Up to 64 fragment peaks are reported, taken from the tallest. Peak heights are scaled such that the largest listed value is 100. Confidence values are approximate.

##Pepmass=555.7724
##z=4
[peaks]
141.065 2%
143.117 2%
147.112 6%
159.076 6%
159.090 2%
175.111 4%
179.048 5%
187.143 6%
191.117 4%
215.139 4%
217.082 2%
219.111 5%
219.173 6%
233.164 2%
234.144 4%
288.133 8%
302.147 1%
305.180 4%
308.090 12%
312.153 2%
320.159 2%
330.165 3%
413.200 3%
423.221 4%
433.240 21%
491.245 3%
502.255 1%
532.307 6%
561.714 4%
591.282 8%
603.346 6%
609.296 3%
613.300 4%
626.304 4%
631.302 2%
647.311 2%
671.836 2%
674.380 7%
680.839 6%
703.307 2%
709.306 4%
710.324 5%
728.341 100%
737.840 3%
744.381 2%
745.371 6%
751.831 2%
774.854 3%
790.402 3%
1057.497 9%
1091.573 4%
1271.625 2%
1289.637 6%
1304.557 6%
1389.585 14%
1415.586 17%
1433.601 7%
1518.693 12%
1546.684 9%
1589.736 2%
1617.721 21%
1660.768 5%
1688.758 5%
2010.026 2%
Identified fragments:
ion	m/z
y1 +K	147.112
y2 +S	234.144
y3 +A	305.180
y5 +GA	433.240
y6 +V	532.307
y7 +A	603.346
y8 +A	674.380
b12	1433.601
b13 +L	1546.684
b14 +A	1617.721
b15 +A	1688.758
b12-H2O	1415.586
a13	1518.693
a14	1589.736
a15	1660.768
Putative peptide: VSQMAQYFEPLTLAAVGAASK plus a calcium ion in place of two protons (+37.947 Da), site not determined
Match confidence: 0.40
Next best: anything else, probability 0.60

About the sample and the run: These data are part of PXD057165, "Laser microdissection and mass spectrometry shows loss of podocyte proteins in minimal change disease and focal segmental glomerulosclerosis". The sample comes from Homo sapiens. Sample details: material: kidney glomeruli (laser-microdissected, FFPE biopsy); clinical group: membranous nephropathy. The protein sample was treated with trypsin for digestion. The peptides were measured on Q Exactive.